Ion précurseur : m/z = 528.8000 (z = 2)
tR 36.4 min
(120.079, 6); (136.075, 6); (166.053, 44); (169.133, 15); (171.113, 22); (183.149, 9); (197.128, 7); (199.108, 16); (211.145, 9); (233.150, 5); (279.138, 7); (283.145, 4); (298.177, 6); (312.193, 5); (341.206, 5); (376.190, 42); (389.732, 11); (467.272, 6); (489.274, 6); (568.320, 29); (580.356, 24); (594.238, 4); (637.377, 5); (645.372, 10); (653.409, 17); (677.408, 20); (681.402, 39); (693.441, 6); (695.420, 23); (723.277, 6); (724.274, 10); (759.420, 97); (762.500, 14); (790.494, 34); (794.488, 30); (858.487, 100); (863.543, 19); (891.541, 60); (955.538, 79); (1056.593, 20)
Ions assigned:
mz,ion
166.053,y1
279.138,y2
376.190,y3
489.274,y4
645.372,y5
759.420,y6
858.487,y7
955.538,y8
199.108,b2
298.177,b3
568.320,b5
681.402,b6
341.206,b6^2
389.732,b7^2
891.541,b8
312.193,y3-64
695.420,y6-64
794.488,y7-64
171.113,a2
653.409,a6
863.543,a8
1056.593,precursor
169.133,internal PV-28
183.149,internal IP-28
197.128,internal PV
211.145,internal IP
467.272,internal PVNR
580.356,internal PVNRI
677.408,internal PVNRIP
Suggested sequence: TPVNRIPIM[Oxidation]
Assignment confidence: firm, 99%
Modified residues: oxidation on M9; Precursor mass error: +5.4 ppm; Bonds covered: 8 of 8; Source protein: AT-rich interactive domain-containing protein 3A (ARID3A, Q99856); Location: 257-265; Measured neutral mass: 1055.585 Da; Residues whose order the peaks leave open: none

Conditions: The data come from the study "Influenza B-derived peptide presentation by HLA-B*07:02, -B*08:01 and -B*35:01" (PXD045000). Material from Homo sapiens was analysed. Sample details: strain: C1R.B*35:01; material: B-lymphoblastoid cells; genotype: transfected with HLA-B*35:01; treatment: uninfected; extract: HLA class I peptides immunopurified with W6/32 antibody; fraction: pool 1. The experiment did not involve protease digestion of the sample. Measurements were performed with Q Exactive as the instrument.